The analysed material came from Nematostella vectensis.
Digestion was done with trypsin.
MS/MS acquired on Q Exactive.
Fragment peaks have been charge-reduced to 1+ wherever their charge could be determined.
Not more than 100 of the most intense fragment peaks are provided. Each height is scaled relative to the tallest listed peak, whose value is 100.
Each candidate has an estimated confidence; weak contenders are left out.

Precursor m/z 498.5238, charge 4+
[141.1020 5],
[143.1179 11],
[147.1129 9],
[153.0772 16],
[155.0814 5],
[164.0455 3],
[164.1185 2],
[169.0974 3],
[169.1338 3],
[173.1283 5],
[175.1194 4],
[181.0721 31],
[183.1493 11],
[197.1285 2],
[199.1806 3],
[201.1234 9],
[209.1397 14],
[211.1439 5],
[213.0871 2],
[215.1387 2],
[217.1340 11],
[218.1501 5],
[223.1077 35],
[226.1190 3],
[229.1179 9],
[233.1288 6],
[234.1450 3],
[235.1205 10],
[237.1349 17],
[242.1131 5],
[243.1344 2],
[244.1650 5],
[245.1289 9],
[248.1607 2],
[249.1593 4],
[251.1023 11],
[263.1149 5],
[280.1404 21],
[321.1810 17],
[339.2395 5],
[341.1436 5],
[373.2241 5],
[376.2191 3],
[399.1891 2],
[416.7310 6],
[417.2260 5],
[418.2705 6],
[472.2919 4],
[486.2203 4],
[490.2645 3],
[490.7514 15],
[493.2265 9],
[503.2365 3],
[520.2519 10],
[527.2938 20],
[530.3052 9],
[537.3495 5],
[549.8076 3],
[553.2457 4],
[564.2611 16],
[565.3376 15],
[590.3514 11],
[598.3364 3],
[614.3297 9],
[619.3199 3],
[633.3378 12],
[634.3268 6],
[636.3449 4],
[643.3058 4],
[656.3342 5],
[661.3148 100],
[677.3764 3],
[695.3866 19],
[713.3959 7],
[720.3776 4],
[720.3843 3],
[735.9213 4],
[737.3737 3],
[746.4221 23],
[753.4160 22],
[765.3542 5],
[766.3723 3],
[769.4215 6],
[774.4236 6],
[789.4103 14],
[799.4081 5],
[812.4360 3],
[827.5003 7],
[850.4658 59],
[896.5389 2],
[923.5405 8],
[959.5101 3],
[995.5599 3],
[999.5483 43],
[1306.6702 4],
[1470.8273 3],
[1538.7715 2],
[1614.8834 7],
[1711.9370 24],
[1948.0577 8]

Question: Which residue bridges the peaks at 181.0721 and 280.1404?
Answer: The spacing of 99.0683 matches valine (V), whose residue mass is 99.0684.

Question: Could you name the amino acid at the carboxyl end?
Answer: It is lysine (K).

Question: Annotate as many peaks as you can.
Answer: y1 = 147.1129, y2 = 234.1450, y5 = 493.2265, y6 = 564.2611, y7 = 661.3148, y8 = 789.4103, y10 = 999.5483, y11 2+ = 549.8076, y14 = 1470.8273, y14 2+ = 735.9213, y16 = 1614.8834, y17 = 1711.9370, b1 = 181.0721, b2 = 280.1404, y7-H2O = 643.3058, b5-H2O = 503.2365, a1 = 153.0772, int. PAG = 226.1190, int. PGS = 242.1131, int. PIK = 339.2395, int. PAGD = 341.1436, int. PFK = 373.2241, int. PFKV = 472.2919, int. PGSPFK = 614.3297

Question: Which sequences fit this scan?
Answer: [Carbamyl]-HVPGSPFKVPIKPAGDSSK - fairly confident, 90%

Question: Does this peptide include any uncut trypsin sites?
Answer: 1 found, after K8.